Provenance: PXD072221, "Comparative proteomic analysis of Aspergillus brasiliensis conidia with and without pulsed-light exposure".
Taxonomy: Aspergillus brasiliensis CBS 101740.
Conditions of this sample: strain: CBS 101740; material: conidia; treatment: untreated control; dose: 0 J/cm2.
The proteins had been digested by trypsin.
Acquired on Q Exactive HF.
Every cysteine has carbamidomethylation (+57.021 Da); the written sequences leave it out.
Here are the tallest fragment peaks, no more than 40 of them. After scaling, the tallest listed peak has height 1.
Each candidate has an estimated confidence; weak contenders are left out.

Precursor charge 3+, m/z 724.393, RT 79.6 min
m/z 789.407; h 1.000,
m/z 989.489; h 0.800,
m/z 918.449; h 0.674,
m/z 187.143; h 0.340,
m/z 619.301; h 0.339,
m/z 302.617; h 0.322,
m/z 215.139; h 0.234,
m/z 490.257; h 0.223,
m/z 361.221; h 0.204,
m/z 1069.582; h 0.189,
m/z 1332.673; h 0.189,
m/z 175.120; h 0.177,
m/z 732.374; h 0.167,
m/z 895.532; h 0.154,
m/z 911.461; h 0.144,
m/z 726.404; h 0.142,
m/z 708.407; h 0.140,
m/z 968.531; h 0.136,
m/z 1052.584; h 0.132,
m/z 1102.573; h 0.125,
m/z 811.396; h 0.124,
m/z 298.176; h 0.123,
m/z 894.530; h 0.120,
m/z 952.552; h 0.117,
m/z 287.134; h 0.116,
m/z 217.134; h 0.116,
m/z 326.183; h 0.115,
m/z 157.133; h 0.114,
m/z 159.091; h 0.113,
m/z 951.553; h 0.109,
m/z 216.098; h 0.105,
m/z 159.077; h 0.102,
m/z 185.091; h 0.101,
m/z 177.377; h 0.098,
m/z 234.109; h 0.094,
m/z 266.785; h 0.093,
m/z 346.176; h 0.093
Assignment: TIKPGQTLTEIAEGIEESVR
Certainty: confident
Also possible: none close
Mods: none
Chemical formula: C93H159N25O34
Intensity explained: 64%
Bond coverage: 11 of 19
From protein: Methionine aminopeptidase 2 (ASPBRDRAFT_66336, A0A1L9UIE1)
Fragment ions:
m/z 789.407; h 1.000; annotation y(7),
m/z 989.489; h 0.800; annotation y(9),
m/z 918.449; h 0.674; annotation y(8),
m/z 187.143; h 0.340; annotation a(2),
m/z 619.301; h 0.339; annotation y(5),
m/z 302.617; h 0.322; annotation none,
m/z 215.139; h 0.234; annotation b(2),
m/z 490.257; h 0.223; annotation y(4),
m/z 361.221; h 0.204; annotation y(3),
m/z 1069.582; h 0.189; annotation b(10),
m/z 1332.673; h 0.189; annotation y(12),
m/z 175.120; h 0.177; annotation y(1),
m/z 732.374; h 0.167; annotation none,
m/z 895.532; h 0.154; annotation none,
m/z 911.461; h 0.144; annotation none,
m/z 726.404; h 0.142; annotation b(7),
m/z 708.407; h 0.140; annotation b(7)-H2O,
m/z 968.531; h 0.136; annotation none,
m/z 1052.584; h 0.132; annotation none,
m/z 1102.573; h 0.125; annotation y(10),
m/z 811.396; h 0.124; annotation none,
m/z 298.176; h 0.123; annotation none,
m/z 894.530; h 0.120; annotation none,
m/z 952.552; h 0.117; annotation none,
m/z 287.134; h 0.116; annotation internal GQT,
m/z 217.134; h 0.116; annotation none,
m/z 326.183; h 0.115; annotation none,
m/z 157.133; h 0.114; annotation none,
m/z 159.091; h 0.113; annotation none,
m/z 951.553; h 0.109; annotation none,
m/z 216.098; h 0.105; annotation none,
m/z 159.077; h 0.102; annotation none,
m/z 185.091; h 0.101; annotation none,
m/z 177.377; h 0.098; annotation none,
m/z 234.109; h 0.094; annotation none,
m/z 266.785; h 0.093; annotation none,
m/z 346.176; h 0.093; annotation none